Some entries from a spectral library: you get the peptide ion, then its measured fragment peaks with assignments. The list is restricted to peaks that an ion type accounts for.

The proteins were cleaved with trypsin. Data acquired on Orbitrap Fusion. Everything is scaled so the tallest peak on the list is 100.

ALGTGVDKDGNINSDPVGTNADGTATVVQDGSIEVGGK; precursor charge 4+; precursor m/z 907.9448
157.13 15 a2
185.13 13 b2
228.13 10 int(NI)
261.16 42 y3
287.13 8 int(TNA)
360.22 27 y4
486.25 9 y10-H2O^2+
489.27 21 y5
495.25 11 y10^2+
544.78 12 y11^2+
602.35 14 y6
689.39 13 y7
720.35 11 b15-H2O^2+
720.84 14 b15-NH3^2+
729.35 45 b15^2+
746.40 58 y8
827.40 12 b17^2+
855.92 18 b18^2+
861.43 76 y9
971.48 15 y10-H2O
972.47 52 y10-NH3
989.49 73 y10
1028.50 19 b11
1056.49 8 b22^2+
1078.04 8 y23-NH3^2+
1086.55 16 y23^2+
1088.56 100 y11
1127.02 10 b24-NH3^2+
1141.59 22 b12
1187.62 22 y12
1212.56 23 b26-H2O^2+
1288.67 17 y13
1457.69 39 b15
How sure: near certain